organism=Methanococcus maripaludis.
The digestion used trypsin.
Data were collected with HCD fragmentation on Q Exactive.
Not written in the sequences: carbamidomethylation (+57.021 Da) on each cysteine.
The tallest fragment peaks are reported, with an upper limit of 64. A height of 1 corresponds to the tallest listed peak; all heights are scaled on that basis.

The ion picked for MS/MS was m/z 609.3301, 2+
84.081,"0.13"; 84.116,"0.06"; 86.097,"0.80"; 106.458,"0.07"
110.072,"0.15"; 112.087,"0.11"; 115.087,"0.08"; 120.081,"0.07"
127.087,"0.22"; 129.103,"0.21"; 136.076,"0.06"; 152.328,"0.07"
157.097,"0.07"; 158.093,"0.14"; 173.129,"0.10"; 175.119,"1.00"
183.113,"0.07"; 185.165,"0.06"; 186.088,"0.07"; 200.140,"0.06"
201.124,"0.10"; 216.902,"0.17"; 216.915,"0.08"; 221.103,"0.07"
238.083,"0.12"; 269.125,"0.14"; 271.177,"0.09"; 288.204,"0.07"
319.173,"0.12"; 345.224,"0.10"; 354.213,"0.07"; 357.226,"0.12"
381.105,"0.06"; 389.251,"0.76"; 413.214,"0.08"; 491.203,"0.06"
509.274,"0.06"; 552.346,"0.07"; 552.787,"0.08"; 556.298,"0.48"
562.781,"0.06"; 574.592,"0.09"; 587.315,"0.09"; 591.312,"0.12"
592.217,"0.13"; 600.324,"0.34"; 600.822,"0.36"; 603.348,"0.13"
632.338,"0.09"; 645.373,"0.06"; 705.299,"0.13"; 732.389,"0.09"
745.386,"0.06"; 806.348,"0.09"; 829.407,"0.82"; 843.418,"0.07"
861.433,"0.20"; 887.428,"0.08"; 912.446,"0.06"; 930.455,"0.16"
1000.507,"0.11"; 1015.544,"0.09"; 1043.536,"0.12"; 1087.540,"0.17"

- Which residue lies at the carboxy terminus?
  Residue: arginine (R).

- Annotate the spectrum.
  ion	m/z
y1	175.119
y2	288.204
y3	389.251
y5	603.348
y6	732.389
y7	861.433
y8²⁺	509.274
y9²⁺	552.787
b2	201.124
b3	357.226
b7	829.407
b8	930.455
b9	1043.536
y1-NH3	158.093
y2-NH3	271.177
y7-H2O	843.418
y8-NH3	1000.507
y9-NH3	1087.540
b2-H2O	183.113
b8-H2O	912.446
a2	173.129
a9	1015.544
prec-H2O²⁺	600.324
prec-NH3²⁺	600.822
immonium L/I	86.097
immonium R-NH3	112.087

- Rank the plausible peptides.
  ISREEVDTLR [0.99]

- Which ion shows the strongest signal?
  m/z 175.119 represents y1, namely the last residue (R), charge 1+.